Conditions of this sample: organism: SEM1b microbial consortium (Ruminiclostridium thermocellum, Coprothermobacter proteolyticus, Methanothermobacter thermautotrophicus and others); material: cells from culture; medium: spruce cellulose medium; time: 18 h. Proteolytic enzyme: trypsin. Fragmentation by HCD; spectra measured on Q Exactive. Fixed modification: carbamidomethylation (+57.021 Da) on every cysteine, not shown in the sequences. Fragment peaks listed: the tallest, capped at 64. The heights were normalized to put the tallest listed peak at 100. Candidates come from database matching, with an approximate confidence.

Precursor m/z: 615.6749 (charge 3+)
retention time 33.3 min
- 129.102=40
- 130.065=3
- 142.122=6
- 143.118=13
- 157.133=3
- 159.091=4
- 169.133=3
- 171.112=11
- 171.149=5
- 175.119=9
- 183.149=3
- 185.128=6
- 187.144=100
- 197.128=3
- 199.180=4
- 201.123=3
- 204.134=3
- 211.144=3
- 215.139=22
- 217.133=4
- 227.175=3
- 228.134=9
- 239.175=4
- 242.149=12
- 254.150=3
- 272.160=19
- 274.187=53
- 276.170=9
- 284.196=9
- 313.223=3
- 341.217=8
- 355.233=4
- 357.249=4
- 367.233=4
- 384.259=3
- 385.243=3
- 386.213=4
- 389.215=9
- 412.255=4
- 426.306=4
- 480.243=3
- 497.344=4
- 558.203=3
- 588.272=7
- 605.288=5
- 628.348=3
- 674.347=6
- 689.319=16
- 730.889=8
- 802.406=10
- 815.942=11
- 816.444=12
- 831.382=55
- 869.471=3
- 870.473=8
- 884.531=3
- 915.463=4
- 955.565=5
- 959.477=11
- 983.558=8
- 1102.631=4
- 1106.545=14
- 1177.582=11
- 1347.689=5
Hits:
1) TIGILGLAFKPETDDVR 99%
Mods: none | Formula: C83H137N21O26 | Monoisotopic mass: 1844.0044 Da | Precursor error: -0.8 ppm | Intensity explained: 71% | Cleavages seen: 12 of 16 | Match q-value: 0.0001 | Taxon: Acetivibrio thermocellus | Measured neutral mass: 1844.003 Da | Stretches of unproven order: T1-I2, G6-L7, P11-E12, T13-D14
What each peak is:
- 129.102=40 unassigned
- 130.065=3 unassigned
- 142.122=6 unassigned
- 143.118=13 internal IG-CO
- 157.133=3 internal LA-CO
- 159.091=4 unassigned
- 169.133=3 unassigned
- 171.112=11 internal IG
- 171.149=5 unassigned
- 175.119=9 y1
- 183.149=3 unassigned
- 185.128=6 internal LA
- 187.144=100 a2
- 197.128=3 b2-H2O
- 199.180=4 internal IL-CO
- 201.123=3 unassigned
- 204.134=3 unassigned
- 211.144=3 unassigned
- 215.139=22 b2
- 217.133=4 unassigned
- 227.175=3 internal IL
- 228.134=9 unassigned
- 239.175=4 unassigned
- 242.149=12 internal GLA
- 254.150=3 b3-H2O
- 272.160=19 b3
- 274.187=53 y2
- 276.170=9 internal FK
- 284.196=9 internal IGI
- 313.223=3 unassigned
- 341.217=8 internal GILG
- 355.233=4 internal LGLA
- 357.249=4 a4
- 367.233=4 b4-H2O
- 384.259=3 unassigned
- 385.243=3 b4
- 386.213=4 unassigned
- 389.215=9 y3
- 412.255=4 unassigned
- 426.306=4 unassigned
- 480.243=3 y8²⁺
- 497.344=4 unassigned
- 558.203=3 internal PETDD
- 588.272=7 unassigned
- 605.288=5 y5
- 628.348=3 unassigned
- 674.347=6 y12²⁺
- 689.319=16 unassigned
- 730.889=8 y13²⁺
- 802.406=10 unassigned
- 815.942=11 y15²⁺
- 816.444=12 y15²⁺ iso1
- 831.382=55 y7
- 869.471=3 unassigned
- 870.473=8 unassigned
- 884.531=3 unassigned
- 915.463=4 unassigned
- 955.565=5 unassigned
- 959.477=11 y8
- 983.558=8 unassigned
- 1102.631=4 unassigned
- 1106.545=14 y9
- 1177.582=11 y10
- 1347.689=5 y12